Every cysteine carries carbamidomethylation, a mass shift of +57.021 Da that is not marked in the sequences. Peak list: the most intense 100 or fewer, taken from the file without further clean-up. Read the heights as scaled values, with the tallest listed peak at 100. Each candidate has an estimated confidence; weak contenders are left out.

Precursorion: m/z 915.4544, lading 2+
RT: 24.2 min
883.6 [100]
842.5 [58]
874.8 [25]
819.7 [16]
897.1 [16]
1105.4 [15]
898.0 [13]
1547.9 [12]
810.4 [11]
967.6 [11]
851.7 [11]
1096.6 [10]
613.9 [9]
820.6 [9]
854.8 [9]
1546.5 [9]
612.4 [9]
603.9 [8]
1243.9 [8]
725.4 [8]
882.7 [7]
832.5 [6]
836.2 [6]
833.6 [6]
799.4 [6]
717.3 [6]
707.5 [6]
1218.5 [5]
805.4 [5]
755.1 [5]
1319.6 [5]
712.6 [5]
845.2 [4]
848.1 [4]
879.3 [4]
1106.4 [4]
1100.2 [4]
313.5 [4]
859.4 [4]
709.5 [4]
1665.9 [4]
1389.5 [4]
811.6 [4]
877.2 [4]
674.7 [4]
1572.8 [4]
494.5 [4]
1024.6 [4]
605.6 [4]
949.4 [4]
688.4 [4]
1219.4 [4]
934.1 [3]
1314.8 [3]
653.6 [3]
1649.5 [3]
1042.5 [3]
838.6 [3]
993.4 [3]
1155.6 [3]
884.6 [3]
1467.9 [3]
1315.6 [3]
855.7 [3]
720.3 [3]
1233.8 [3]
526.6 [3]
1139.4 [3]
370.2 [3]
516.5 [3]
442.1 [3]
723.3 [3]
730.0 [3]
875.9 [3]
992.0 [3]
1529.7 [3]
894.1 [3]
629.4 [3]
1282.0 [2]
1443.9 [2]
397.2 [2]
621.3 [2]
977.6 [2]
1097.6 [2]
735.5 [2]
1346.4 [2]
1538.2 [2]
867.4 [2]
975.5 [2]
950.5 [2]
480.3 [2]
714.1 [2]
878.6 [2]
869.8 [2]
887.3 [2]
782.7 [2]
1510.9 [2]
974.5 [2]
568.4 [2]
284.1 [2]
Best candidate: KEEEAM(+15.99)EEIITNIHK (confidence 99%)
Monoisotopic mass: 1828.8877 Da; Mass error: +3.6 ppm; Share of listed intensity explained: 32%; Bond coverage: 13 of 14; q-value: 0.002; Protein match: CCT-theta (Tb10.6k15.2330, Q38AE5); Protein's organism: Trypanosoma brucei; Order taken from the database: H14-K15
Ions assigned: 284.1 = y2+, 370.2 = b3-NH3+, 397.2 = y3+, 612.4 = y5+, 707.5 = y6-H2O+, 717.3 = b6-NH3+, 725.4 = y6+, 838.6 = y7+, 842.5 = b14++ or y14-H2O++, 851.7 = y14++, 967.6 = y8+, 974.5 = b8-H2O+, 975.5 = b8-NH3+, 1096.6 = y9+, 1097.6 = y9+ iso1, 1105.4 = b9+, 1106.4 = b9+ iso1, 1218.5 = b10+, 1219.4 = b10+ iso1, 1243.9 = y10+, 1314.8 = y11+, 1315.6 = y11+ iso1, 1319.6 = b11+, 1443.9 = y12+, 1529.7 = b13-NH3+, 1546.5 = b13+, 1572.8 = y13+, 1665.9 = b14-H2O+

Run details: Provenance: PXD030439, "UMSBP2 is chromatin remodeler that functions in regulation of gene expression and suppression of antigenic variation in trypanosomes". The sample was sourced from Trypanosoma brucei. Conditions of this sample: material: cell lysate; treatment: affinity pull-down with TbUMSBP2 bait; extract: high-salt eluate, SDS-PAGE gel band, tryptic digest. Proteins were subjected to digestion with trypsin. Fragment spectra were generated by CID and measured on LTQ Orbitrap. Low-resolution MS/MS; allow 0.5 m/z on fragment masses.